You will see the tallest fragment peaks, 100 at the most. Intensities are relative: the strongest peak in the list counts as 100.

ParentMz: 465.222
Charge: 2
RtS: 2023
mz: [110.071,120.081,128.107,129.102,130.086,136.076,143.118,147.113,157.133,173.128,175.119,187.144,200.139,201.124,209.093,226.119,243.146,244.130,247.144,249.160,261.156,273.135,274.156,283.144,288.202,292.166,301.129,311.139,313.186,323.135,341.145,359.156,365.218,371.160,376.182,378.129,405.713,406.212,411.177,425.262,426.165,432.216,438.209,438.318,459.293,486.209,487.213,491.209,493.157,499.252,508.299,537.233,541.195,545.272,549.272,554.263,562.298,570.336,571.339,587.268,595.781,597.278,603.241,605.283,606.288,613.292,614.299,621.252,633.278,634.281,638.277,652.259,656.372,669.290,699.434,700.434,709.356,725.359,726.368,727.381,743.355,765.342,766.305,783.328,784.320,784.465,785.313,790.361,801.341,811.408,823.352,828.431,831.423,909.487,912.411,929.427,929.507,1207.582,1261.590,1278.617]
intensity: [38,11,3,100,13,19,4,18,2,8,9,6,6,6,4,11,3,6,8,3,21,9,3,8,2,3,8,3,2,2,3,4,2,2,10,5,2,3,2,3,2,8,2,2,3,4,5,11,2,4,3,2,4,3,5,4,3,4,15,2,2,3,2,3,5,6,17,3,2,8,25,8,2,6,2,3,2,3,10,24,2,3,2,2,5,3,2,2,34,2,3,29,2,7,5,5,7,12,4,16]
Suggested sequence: KYFDDNK
Match confidence: very high
PTMs: none | Neutral mass: 928.429 Da
What each peak is: 120.081 = F immonium; 129.102 = y(1)-H2O; 130.086 = y(1)-NH3; 136.076 = Y immonium; 147.113 = y(1); 243.146 = y(2)-H2O; 244.130 = y(2)-NH3; 261.156 = y(2); 274.156 = b(2)-H2O; 292.166 = b(2); 359.156 = y(3)-NH3; 376.182 = y(3); 378.129 = internal-FDD; 426.165 = internal-YFD; 491.209 = y(4); 537.233 = b(4)-NH3; 541.195 = internal-YFDD; 554.263 = b(4); 621.252 = y(5)-NH3; 638.277 = y(5); 652.259 = b(5)-NH3; 669.290 = b(5); 766.305 = b(6)-NH3; 783.328 = b(6); 784.320 = y(6)-NH3; 801.341 = y(6)

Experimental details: The protease here was trypsin. Data acquired on Orbitrap Exploris 480.